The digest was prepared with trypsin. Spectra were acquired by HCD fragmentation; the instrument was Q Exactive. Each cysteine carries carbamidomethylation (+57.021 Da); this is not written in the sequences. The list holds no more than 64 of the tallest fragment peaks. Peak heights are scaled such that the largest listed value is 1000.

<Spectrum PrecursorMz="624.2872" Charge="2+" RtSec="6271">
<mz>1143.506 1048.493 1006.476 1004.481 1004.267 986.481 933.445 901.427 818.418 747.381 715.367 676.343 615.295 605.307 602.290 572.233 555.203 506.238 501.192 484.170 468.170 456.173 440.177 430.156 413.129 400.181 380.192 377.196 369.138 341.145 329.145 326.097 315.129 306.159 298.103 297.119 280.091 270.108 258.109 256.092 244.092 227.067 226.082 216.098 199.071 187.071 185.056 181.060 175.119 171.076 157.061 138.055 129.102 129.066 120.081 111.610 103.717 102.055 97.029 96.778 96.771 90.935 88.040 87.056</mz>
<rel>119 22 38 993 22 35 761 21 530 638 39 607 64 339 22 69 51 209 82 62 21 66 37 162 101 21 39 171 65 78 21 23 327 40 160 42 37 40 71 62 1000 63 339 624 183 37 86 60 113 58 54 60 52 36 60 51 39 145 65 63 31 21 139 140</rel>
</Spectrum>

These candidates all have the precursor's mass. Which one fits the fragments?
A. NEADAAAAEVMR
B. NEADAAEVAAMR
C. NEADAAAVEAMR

It's C: NEADAAAVEAMR.

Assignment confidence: 99%
What each peak is: 87.056 [a1] | 88.040 [imm(D)] | 102.055 [imm(E)] | 175.119 [y1] | 187.071 [int(AD)] | 216.098 [a2] | 226.082 [b2-H2O] | 227.067 [b2-NH3] | 244.092 [b2] | 258.109 [int(ADA)] | 297.119 [b3-H2O] | 298.103 [b3-NH3] | 306.159 [y2] | 315.129 [b3] | 329.145 [int(ADAA)] | 377.196 [y3] | 413.129 [b4-NH3] | 430.156 [b4] | 484.170 [b5-NH3] | 501.192 [b5] | 506.238 [y4] | 555.203 [b6-NH3] | 572.233 [b6] | 605.307 [y5] | 676.343 [y6] | 747.381 [y7] | 818.418 [y8] | 933.445 [y9] | 1004.481 [y10]